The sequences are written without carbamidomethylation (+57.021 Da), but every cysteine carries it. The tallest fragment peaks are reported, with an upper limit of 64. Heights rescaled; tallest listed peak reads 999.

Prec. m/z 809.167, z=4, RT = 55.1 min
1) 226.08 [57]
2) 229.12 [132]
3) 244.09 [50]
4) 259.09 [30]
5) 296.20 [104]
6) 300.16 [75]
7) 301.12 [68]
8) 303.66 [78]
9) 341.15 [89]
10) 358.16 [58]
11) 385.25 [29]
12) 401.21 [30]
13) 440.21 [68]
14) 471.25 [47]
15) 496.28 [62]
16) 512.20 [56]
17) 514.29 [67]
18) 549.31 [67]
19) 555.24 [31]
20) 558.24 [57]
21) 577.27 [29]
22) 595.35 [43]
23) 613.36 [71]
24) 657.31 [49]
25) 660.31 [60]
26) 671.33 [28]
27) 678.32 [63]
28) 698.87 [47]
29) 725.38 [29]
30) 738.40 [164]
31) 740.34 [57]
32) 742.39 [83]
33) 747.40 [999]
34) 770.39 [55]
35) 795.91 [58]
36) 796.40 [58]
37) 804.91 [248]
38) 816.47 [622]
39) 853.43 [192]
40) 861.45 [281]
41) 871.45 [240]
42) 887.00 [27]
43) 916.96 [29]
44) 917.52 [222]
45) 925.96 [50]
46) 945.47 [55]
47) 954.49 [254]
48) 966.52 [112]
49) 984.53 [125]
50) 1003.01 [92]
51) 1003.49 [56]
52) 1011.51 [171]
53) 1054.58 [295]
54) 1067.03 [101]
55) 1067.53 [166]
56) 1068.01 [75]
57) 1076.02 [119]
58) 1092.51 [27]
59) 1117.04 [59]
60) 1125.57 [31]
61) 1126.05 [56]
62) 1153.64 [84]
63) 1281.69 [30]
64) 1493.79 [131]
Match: ITVVEVEEIVENGTLDPDQVHTPGIFVQR 0.90
Modified residues: none; Chemical formula: C143H229N37O48; Theoretical neutral mass: 3232.6616 Da; Matched intensity: 58%; Neutral mass: 3232.639 Da
Assignments: internal EN-H2O = 226.08 | internal VE = 229.12 | internal EN = 244.09 | internal EE = 259.09 | b3-H2O = 296.20 | internal ENG = 301.12 | internal PDQ = 341.15 | internal EVE = 358.16 | internal PDQV = 440.21 | internal VEEI = 471.25 | y4 = 549.31 | internal PDQVH = 577.27 | internal PDQVHT = 678.32 | y12++ = 698.87 | y13-H2O++ = 738.40 | y13++ = 747.40 | y14-H2O++ = 795.91 | y14-NH3++ = 796.40 | y14++ = 804.91 | y7 = 816.47 | y15++ = 861.45 | y8 = 917.52 | y9 = 1054.58 | y10 = 1153.64 | y11 = 1281.69 | y13 = 1493.79

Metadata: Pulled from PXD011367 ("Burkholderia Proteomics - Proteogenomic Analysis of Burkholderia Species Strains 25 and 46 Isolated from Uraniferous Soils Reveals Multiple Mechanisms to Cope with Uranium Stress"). Species sampled: Burkholderia sp. H5.7(2011). The sample: strain: SRS-46; genome: SAMN08567954; material: cells; treatment: uranyl nitrate; dose: 1000 µM uranium; time: 1 day; medium: 4 M medium with 0.04% yeast extract. Protease: trypsin. The peptides were measured on Q Exactive.